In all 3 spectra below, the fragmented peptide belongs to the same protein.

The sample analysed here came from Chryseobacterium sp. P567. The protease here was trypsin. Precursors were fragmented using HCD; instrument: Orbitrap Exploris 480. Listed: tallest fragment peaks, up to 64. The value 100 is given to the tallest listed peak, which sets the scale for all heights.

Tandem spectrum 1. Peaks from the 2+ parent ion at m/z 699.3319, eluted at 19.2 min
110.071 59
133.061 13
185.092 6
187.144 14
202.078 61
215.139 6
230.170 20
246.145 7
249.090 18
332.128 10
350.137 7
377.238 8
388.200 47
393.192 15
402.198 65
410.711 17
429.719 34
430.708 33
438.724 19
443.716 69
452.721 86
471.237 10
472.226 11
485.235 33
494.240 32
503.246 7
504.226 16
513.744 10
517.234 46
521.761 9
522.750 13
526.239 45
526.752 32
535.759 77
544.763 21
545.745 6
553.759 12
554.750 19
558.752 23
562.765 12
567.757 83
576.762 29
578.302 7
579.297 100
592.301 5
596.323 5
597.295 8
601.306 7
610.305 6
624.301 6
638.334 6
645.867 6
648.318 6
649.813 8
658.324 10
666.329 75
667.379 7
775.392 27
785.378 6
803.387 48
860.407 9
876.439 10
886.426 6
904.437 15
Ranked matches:
- (tmt)-FSDSHTM(ox)TLN | high, 99%
Matched peaks: {"immonium H": 110.071, "y1": 133.061, "internal-TL-CO": 187.144, "internal-TL": 215.139, "intact tag": 230.170, "y2": 246.145, "internal-TM(ox)": 249.090, "internal-TM(ox)T-H2O": 332.128, "internal-TM(ox)T": 350.137, "b1": 377.238, "b5-H2O++": 393.192, "b5++": 402.198, "b6-H2O++": 443.716, "b6++": 452.721, "b7-H2O++": 517.234, "b7++": 526.239, "b8-H2O++": 567.757, "b8++": 576.762, "b3": 579.297, "b9-H2O++": 624.301, "a4": 638.334, "b4-H2O": 648.318, "b4": 666.329, "a5": 775.392, "b5-H2O": 785.378, "b5": 803.387, "a6": 876.439, "b6-H2O": 886.426, "b6": 904.437}

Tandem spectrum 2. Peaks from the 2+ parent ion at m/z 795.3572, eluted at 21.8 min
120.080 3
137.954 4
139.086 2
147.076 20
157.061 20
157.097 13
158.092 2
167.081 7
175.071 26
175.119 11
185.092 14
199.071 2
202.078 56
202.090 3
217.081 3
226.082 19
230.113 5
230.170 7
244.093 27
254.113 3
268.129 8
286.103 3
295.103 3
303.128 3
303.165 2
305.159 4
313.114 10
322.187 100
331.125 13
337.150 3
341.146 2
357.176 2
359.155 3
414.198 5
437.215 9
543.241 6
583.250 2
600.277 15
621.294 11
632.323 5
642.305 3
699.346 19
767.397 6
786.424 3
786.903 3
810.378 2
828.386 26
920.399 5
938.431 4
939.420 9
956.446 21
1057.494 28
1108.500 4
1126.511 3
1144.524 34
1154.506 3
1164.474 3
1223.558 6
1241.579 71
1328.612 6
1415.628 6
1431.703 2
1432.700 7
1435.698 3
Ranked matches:
- SSSSPSTQEVYDFR | high, 99%
Matched peaks: {"immonium F": 120.080, "a2": 147.076, "b2-H2O": 157.061, "internal-SP-CO": 157.097, "y1-NH3": 158.092, "internal-SP-H2O": 167.081, "b2": 175.071, "y1": 175.119, "internal-SP": 185.092, "internal-TQ": 230.113, "b3-H2O": 244.093, "y2-NH3": 305.159, "y2": 322.187, "b4-H2O": 331.125, "internal-TQE-H2O": 341.146, "internal-QEV": 357.176, "internal-TQE": 359.155, "internal-PSTQ": 414.198, "y3": 437.215, "internal-PSTQE": 543.241, "y4-NH3": 583.250, "y4": 600.277, "y10++": 621.294, "internal-PSTQEV": 642.305, "y5": 699.346, "y6-H2O": 810.378, "y6": 828.386, "y7-H2O": 938.431, "y7-NH3": 939.420, "y7": 956.446, "y8": 1057.494, "y9-H2O": 1126.511, "y9": 1144.524, "y10-H2O": 1223.558, "y10": 1241.579, "y11": 1328.612}

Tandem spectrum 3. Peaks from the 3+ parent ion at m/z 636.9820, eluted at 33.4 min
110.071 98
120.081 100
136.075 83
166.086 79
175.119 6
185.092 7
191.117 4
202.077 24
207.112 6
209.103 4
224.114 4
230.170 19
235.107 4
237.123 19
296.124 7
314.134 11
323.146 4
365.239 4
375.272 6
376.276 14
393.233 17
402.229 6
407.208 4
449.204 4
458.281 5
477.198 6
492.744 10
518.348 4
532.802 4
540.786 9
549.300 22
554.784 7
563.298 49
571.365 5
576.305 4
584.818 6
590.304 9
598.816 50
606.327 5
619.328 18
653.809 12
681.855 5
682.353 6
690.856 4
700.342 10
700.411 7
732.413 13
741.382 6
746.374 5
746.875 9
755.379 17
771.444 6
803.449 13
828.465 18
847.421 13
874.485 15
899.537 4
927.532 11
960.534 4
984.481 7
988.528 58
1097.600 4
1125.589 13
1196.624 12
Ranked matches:
- (tmt)-YPEIAANHAPSEYAF | high, 99%
Matched peaks: {"immonium H": 110.071, "immonium F": 120.081, "immonium Y": 136.075, "y1": 166.086, "internal-PS": 185.092, "internal-YA-CO": 207.112, "internal-HA": 209.103, "intact tag": 230.170, "internal-YA": 235.107, "y2": 237.123, "internal-PSE-H2O": 296.124, "internal-PSE": 314.134, "internal-ANH": 323.146, "a1": 365.239, "b1": 393.233, "internal-PSEY": 477.198, "b8-NH3++": 554.784, "b8++": 563.298, "b9-NH3++": 590.304, "b9++": 598.816, "b3": 619.328, "b11-H2O++": 681.855, "b11-H2O++ M+1": 682.353, "b11++": 690.856, "b4": 732.413, "b12-H2O++": 746.374, "b12-H2O++ M+1": 746.875, "b12++": 755.379, "b5": 803.449, "b6": 874.485, "a7": 960.534, "b7": 988.528, "a8": 1097.600, "b8": 1125.589, "b9": 1196.624}

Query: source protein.
Carboxypeptidase regulatory-like domain-containing protein (EU348_17620, A0A411DRC8, Chryseobacterium indologenes).

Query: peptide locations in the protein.
YPEIAANHAPSEYAF (196-210), FSDSHTMTLN (292-301), SSSSPSTQEVYDFR (310-323).

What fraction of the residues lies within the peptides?
Covered residues: 39/958 (4%).